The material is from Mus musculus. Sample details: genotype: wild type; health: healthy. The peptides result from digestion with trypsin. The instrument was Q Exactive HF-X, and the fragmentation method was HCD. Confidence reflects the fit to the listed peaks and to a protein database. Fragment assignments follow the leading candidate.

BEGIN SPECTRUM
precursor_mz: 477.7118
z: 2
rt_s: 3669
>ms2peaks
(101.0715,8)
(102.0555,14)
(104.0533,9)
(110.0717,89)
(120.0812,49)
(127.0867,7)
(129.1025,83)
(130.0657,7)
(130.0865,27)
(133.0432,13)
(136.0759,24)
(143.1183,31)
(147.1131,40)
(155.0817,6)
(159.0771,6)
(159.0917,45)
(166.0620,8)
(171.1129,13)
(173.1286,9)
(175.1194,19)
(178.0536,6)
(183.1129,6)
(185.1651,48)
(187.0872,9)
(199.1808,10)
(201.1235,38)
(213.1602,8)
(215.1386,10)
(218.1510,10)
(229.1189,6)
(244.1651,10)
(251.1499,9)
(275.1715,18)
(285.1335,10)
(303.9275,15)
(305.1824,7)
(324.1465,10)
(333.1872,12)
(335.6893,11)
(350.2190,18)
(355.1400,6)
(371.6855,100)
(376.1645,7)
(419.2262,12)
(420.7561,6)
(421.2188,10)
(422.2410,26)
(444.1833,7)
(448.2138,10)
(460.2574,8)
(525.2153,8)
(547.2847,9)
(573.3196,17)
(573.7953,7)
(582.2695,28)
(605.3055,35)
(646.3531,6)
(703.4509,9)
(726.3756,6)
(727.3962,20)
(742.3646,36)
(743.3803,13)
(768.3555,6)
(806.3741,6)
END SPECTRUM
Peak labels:
147.1131 y1 +K
218.1510 y2 +A
275.1715 y3 +G
422.2410 y4 +F
582.2695 y5 +C[Carbamidomethyl]
768.3555 y6 +W
129.1025 y1-H2O
130.0865 y1-NH3
201.1235 y2-NH3
376.1645 y6-NH3++
355.1400 b3-H2O
102.0555 a1
159.0771 a2
120.0812 imm(F)
133.0432 imm(C(cam))
159.0917 imm(W)
Interpretation: EGWC[Carbamidomethyl]FGAK
Confidence: 99%
Calculated monoisotopic mass: 953.4065 Da
Bonds covered: 6 of 7
Protein match: Proline dehydrogenase 1, mitochondrial (Prodh, Q9WU79)
Residues: 432-439
Taxon: Mus musculus
Observed mass: 953.409 Da